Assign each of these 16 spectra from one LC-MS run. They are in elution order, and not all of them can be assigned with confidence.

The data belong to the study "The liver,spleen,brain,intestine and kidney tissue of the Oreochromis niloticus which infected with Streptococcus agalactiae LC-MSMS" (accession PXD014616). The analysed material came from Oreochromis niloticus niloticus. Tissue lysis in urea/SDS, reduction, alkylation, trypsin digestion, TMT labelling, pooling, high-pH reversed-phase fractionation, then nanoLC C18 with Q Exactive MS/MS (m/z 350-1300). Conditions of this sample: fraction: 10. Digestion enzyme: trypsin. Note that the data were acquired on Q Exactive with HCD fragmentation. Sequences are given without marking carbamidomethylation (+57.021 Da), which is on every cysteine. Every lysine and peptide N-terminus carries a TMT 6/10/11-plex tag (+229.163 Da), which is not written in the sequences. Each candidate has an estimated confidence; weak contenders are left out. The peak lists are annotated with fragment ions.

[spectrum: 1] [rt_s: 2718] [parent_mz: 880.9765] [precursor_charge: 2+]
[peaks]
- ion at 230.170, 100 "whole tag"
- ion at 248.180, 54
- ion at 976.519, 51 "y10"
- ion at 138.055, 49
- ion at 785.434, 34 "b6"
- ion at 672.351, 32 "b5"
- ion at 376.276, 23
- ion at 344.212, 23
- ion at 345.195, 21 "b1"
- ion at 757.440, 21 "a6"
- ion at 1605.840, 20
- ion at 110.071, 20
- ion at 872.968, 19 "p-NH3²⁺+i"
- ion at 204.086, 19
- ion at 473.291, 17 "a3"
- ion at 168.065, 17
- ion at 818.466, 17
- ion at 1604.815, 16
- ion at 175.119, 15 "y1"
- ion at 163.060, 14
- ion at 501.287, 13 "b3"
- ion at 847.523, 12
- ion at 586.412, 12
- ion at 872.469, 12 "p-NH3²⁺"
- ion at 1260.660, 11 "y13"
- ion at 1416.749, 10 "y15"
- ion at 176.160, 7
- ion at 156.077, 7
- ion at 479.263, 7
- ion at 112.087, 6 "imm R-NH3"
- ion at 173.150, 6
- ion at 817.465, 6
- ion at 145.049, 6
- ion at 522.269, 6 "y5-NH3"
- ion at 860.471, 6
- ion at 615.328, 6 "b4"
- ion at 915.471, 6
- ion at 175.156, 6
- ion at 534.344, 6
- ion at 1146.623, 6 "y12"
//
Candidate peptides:
1. DGVNGIP[Oxidation]GPIGPP[Oxidation]GPR (0.30)
2. something else (0.70)

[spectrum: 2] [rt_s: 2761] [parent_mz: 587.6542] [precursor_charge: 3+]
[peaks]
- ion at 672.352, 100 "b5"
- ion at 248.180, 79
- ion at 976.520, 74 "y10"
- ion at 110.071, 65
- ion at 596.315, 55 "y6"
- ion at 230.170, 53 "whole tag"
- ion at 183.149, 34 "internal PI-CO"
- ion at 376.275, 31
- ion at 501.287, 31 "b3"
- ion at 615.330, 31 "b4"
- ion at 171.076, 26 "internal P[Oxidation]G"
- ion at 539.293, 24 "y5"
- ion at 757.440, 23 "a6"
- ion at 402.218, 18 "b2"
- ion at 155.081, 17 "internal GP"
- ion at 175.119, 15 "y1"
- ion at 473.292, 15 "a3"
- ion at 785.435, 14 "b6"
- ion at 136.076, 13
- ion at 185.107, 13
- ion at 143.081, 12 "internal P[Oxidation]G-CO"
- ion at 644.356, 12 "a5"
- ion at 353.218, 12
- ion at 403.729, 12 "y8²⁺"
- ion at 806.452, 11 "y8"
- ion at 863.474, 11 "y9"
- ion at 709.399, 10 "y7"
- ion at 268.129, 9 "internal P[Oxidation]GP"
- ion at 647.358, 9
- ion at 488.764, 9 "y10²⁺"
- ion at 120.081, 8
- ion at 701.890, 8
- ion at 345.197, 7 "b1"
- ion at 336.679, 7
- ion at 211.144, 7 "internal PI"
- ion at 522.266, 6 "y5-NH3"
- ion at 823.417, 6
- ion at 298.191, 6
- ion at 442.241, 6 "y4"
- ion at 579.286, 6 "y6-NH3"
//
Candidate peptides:
1. DGVNGIP[Oxidation]GPIGPP[Oxidation]GPR (0.70)
2. something else (0.30)

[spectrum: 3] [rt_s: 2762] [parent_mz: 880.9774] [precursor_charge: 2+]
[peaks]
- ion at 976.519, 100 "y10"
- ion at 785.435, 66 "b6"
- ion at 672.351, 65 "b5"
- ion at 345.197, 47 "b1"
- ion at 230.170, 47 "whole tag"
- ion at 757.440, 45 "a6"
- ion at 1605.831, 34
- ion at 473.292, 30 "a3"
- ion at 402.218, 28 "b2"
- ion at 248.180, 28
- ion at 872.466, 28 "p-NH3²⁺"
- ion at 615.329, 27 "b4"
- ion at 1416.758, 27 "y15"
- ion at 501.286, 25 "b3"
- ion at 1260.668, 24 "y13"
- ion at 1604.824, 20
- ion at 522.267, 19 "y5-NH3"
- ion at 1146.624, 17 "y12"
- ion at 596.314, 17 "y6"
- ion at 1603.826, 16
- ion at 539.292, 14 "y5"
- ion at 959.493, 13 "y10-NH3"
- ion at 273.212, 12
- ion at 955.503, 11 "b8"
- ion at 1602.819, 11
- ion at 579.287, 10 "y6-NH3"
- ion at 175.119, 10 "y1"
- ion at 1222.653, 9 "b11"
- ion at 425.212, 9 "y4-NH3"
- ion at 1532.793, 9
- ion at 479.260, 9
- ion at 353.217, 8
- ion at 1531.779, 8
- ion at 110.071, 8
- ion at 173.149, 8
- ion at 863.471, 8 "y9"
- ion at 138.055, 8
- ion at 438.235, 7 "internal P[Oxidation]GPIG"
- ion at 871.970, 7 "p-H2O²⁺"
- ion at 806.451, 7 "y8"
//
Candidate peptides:
1. DGVNGIP[Oxidation]GPIGPP[Oxidation]GPR (0.70)
2. something else (0.30)

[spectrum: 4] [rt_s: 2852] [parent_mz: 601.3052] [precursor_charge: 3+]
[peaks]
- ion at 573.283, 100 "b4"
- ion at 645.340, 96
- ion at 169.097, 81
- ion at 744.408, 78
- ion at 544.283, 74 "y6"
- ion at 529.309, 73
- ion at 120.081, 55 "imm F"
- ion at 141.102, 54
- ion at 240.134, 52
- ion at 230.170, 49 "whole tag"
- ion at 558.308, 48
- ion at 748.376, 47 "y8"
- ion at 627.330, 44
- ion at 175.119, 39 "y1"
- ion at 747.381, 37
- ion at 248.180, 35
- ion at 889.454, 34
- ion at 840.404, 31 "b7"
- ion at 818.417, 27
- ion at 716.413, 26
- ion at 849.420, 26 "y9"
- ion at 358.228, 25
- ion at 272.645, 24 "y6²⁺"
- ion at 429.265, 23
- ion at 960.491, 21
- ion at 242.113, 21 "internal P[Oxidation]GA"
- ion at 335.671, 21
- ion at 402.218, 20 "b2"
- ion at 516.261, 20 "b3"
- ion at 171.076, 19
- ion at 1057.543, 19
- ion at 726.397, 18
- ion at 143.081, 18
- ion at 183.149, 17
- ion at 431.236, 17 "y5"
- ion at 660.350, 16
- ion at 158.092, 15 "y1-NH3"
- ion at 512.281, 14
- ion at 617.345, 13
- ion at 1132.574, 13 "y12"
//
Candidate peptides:
1. GDNGPP[Oxidation]GLTGFP[Oxidation]GAAGR (0.75)
2. something else (0.25)

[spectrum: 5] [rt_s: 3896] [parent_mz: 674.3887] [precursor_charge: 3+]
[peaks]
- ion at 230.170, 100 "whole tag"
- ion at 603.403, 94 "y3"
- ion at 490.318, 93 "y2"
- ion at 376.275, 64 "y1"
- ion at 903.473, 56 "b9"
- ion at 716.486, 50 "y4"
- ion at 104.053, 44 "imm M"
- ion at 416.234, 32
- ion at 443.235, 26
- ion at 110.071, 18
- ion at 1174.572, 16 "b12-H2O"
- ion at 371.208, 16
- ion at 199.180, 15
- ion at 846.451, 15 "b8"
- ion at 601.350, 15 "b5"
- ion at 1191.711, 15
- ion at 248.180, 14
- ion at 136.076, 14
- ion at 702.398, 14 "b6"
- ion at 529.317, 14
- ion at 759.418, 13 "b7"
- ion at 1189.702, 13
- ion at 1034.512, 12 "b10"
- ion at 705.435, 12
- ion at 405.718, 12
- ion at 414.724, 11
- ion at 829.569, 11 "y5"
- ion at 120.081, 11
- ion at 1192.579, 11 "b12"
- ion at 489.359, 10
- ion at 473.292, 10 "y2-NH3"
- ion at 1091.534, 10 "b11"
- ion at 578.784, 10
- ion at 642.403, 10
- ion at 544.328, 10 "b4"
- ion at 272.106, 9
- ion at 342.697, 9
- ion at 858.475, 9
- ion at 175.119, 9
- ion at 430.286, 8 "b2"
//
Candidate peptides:
1. SLGGGTGSGMGTLIINK (0.99)

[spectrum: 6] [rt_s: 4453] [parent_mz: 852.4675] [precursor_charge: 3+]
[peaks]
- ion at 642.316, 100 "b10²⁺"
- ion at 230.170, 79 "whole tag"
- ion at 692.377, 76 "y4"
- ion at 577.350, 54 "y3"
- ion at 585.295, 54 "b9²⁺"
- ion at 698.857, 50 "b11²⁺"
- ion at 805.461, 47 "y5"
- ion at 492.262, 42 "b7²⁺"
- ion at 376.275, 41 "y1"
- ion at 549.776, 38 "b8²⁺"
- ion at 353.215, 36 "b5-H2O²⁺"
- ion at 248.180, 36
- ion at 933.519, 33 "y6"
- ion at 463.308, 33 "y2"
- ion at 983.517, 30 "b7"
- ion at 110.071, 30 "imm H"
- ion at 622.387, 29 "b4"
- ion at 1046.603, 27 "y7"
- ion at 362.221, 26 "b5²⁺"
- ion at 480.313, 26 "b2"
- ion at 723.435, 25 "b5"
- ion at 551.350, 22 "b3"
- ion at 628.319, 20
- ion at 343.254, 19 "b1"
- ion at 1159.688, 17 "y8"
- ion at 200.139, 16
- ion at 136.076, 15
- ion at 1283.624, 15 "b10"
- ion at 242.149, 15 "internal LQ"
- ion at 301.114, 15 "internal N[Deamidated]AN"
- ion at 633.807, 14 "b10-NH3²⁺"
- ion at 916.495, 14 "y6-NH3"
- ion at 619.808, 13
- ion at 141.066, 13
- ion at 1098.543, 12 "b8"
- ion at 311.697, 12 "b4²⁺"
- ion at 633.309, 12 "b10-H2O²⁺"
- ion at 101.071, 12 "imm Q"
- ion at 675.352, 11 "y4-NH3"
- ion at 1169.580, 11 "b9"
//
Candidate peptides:
1. IHAATMEN[Deamidated]ANILLQIDNSK (0.99)

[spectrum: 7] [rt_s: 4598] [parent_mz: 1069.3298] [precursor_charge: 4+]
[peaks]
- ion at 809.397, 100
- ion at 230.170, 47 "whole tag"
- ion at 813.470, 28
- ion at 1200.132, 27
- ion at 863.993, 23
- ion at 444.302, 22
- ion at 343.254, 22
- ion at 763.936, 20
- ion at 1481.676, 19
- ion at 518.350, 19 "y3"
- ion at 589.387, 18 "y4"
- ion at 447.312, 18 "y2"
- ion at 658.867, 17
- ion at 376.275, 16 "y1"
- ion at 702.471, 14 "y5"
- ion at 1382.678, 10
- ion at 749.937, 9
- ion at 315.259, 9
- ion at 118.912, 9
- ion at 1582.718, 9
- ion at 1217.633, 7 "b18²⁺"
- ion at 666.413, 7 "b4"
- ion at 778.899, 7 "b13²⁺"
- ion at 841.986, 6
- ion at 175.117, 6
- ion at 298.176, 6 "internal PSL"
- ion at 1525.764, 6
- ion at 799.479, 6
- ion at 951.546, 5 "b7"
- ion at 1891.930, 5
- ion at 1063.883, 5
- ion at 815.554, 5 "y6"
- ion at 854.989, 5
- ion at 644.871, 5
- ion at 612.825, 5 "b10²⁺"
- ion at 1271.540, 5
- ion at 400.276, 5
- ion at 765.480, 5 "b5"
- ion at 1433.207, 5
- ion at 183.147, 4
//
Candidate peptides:
1. HTVVVADTGDFNAIDEYKPQDATTNPSLILAAAK at M+1 (0.85)
2. something else (0.15)

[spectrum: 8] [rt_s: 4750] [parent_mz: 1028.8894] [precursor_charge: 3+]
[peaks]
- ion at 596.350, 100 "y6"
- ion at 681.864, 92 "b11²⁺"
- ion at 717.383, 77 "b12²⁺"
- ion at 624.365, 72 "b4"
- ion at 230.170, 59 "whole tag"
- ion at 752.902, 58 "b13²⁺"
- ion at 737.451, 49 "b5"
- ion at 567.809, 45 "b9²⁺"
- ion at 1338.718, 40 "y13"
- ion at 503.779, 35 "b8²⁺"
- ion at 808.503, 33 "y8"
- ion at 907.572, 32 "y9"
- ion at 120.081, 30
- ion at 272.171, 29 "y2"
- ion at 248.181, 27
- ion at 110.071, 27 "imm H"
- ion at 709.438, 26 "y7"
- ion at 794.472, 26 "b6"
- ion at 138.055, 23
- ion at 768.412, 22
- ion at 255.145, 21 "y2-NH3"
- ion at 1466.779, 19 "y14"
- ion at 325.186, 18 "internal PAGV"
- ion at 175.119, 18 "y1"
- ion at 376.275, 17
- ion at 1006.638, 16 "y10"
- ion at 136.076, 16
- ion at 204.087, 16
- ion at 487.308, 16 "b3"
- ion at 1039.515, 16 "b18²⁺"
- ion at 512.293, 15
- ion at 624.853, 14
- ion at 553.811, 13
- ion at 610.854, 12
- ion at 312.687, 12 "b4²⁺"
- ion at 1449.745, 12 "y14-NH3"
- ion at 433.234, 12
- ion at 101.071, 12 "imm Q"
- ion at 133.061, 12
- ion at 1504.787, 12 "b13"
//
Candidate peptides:
1. VTGHIGPDQLDAALQGCDVVVIPAGVPR at M+1 (0.99)

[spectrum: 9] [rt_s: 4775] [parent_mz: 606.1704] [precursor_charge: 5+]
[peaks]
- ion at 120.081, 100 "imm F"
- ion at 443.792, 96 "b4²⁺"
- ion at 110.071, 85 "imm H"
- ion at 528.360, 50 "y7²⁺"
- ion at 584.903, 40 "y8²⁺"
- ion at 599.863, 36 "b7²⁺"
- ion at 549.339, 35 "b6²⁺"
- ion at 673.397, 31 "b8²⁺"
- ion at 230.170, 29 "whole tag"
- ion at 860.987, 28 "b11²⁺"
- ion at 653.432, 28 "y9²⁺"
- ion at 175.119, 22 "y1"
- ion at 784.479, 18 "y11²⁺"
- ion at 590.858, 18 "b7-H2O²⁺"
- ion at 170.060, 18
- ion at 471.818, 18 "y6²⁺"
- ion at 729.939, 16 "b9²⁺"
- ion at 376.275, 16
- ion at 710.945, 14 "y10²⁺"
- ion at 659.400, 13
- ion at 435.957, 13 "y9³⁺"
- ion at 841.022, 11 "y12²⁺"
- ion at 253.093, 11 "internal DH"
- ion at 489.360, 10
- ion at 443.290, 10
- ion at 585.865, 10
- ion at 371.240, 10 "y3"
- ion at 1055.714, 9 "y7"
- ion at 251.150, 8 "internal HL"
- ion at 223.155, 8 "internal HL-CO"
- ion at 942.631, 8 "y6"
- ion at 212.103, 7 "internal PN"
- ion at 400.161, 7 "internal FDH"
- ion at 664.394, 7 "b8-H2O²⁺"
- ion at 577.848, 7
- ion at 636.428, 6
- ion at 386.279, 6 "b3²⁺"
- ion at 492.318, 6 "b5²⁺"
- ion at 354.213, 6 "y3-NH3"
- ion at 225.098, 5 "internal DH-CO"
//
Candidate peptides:
1. ALKDPNTFLFDHLLTLKPVR at M+1 (0.99)

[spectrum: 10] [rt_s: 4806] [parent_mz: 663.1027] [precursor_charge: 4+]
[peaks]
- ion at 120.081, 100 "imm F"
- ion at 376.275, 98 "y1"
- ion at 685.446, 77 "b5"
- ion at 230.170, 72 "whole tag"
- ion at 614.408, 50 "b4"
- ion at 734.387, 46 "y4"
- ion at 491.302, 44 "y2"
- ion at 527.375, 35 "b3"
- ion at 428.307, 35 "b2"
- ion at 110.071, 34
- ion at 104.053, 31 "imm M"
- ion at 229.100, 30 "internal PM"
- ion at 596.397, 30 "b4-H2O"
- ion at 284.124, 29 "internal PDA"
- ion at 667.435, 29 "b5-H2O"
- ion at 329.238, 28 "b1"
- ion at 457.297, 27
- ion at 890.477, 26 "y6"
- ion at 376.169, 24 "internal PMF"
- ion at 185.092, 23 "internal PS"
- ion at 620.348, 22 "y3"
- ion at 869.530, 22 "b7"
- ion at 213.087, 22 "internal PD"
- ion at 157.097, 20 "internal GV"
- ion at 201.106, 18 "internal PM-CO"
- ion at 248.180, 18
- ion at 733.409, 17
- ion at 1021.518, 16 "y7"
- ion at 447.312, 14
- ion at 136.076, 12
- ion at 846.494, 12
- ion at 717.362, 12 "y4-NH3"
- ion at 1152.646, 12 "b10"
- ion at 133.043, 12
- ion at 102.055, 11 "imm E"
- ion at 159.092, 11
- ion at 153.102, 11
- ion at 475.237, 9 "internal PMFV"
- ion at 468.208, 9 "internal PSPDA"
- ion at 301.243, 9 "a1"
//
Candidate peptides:
1. VVVSAPSPDAPMFVMGVNEDK at M+2 (0.99)

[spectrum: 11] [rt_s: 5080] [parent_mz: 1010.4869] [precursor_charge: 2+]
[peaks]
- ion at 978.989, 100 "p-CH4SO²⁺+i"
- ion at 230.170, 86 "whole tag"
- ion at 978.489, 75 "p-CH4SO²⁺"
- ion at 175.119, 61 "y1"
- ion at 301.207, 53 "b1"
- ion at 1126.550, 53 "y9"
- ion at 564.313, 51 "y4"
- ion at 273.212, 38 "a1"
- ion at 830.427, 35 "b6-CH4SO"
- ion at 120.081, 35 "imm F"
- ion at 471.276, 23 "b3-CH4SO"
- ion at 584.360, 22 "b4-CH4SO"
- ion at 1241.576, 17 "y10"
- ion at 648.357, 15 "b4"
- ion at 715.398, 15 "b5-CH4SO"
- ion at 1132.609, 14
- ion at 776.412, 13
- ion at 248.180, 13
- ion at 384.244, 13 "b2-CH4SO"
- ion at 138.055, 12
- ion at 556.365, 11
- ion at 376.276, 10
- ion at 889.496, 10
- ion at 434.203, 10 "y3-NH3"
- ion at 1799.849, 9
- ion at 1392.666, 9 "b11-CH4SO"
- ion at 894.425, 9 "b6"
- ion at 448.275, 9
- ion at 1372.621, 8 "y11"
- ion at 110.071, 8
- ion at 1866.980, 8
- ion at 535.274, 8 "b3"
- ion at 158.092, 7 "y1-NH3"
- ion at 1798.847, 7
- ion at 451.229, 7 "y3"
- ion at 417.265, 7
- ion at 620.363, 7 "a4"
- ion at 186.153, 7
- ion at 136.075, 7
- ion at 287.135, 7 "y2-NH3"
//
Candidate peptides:
1. AM[Oxidation]SIMN[Deamidated]SFVNDIFER (0.70)
2. AM[Oxidation]SIMN[Deamidated]SFVNDLFER (0.25)
I/L variants: identical fragment masses.

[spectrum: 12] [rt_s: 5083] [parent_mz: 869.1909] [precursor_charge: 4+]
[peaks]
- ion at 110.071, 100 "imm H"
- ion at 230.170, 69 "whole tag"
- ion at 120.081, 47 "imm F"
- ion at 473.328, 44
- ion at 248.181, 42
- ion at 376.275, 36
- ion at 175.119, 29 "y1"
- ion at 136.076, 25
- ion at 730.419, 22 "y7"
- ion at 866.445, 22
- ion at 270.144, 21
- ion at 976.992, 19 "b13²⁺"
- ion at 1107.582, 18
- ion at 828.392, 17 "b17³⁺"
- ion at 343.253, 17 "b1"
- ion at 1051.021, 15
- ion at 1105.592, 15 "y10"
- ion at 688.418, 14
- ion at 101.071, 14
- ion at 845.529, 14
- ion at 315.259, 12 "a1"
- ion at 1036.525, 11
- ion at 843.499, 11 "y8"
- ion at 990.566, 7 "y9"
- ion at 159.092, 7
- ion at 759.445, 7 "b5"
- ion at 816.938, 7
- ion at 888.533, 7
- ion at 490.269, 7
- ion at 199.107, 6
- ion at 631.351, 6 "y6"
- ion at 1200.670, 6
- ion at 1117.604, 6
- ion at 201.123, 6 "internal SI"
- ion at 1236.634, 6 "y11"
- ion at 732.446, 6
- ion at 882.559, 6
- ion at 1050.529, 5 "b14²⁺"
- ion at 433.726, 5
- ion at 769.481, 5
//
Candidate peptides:
1. LTSIDFEKDDDTNFHMDFIVAASNLR at M+1 (0.85)
2. something else (0.15)

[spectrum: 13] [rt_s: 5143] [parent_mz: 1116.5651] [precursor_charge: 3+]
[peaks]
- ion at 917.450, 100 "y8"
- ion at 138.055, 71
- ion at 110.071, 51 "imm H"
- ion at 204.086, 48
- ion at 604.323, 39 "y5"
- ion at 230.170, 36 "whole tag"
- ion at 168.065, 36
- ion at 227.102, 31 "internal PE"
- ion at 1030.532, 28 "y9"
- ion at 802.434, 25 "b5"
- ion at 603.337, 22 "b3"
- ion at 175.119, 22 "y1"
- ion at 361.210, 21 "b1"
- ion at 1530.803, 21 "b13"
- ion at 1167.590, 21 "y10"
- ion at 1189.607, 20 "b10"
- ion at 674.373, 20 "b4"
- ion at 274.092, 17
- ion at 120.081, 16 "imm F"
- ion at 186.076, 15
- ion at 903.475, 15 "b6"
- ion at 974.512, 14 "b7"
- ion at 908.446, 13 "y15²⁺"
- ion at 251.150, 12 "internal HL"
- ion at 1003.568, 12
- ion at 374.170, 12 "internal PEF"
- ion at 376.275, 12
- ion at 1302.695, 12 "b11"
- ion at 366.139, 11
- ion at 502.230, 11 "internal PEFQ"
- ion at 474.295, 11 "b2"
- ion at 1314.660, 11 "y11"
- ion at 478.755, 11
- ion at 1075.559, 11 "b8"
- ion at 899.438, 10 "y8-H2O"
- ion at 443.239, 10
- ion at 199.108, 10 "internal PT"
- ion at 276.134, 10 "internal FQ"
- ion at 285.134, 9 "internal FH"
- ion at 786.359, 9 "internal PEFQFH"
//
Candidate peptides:
1. MLEAQTATGGIIDPEFQFHLPTDVAMQR at M+2 (0.99)

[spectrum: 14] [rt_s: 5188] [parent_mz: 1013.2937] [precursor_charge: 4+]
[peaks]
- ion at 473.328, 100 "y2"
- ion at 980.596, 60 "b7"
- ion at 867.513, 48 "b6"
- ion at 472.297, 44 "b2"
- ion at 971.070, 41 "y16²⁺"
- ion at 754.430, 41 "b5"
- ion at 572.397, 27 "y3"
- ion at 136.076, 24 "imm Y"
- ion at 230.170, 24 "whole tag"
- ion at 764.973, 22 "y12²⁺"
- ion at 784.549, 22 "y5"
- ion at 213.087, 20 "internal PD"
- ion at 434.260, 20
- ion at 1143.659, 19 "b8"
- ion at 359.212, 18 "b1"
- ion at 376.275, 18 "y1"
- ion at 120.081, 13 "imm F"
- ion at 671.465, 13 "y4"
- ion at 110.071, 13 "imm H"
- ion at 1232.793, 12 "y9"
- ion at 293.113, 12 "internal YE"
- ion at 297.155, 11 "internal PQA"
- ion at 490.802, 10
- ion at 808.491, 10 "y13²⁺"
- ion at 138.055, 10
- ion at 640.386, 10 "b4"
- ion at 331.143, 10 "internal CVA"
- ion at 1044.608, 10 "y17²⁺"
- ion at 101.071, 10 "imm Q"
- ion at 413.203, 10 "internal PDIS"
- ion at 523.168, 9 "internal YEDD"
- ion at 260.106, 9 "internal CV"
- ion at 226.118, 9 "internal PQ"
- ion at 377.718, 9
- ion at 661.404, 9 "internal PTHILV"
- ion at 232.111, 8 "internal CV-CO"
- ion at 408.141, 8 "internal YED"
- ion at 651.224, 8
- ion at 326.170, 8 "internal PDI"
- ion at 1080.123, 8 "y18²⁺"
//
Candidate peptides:
1. EIPANLIYEDDQCVAFPDISPQAPTHILVVPK at M+2 (0.95)

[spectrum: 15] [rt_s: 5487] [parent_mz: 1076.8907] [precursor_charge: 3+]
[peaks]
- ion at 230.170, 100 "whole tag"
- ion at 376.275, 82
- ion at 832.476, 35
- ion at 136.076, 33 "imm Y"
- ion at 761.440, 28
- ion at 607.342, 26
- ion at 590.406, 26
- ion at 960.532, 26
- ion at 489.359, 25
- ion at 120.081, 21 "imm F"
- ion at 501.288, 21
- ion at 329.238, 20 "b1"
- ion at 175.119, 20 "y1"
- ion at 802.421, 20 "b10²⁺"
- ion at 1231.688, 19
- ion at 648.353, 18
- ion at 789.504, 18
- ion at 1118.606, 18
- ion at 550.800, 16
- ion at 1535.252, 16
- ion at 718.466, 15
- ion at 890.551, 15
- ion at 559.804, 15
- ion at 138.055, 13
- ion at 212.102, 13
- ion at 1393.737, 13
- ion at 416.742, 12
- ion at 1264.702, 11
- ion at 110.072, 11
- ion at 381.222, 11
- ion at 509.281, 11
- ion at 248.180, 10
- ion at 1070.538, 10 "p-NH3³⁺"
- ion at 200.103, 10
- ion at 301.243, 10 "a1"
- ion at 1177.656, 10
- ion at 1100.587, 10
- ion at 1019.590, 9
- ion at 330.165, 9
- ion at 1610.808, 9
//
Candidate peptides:
1. VQALDDEMKDAFQNAYVELGGLGER at M+2 (0.60)
2. something else (0.40)

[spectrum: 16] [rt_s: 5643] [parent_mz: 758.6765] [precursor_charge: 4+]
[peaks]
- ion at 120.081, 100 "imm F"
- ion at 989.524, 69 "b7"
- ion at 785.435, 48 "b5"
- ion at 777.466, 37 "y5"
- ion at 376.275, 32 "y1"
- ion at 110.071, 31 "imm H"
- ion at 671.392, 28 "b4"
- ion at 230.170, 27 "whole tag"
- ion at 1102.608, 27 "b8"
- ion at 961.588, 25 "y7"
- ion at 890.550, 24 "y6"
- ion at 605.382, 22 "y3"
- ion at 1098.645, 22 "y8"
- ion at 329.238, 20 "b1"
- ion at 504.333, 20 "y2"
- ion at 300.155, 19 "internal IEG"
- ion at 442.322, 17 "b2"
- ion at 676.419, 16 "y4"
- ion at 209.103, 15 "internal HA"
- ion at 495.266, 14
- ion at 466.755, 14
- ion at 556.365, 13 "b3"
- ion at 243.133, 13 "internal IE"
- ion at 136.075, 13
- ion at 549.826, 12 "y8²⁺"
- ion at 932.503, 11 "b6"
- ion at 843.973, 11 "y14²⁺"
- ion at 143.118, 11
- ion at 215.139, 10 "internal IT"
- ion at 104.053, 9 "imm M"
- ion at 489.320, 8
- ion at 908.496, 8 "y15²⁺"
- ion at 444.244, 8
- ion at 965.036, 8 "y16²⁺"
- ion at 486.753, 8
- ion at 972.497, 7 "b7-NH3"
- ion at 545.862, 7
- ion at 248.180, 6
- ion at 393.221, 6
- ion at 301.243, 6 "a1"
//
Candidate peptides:
1. VINDNFGIIEGLMSTVHAITATQK at M+1 (0.99)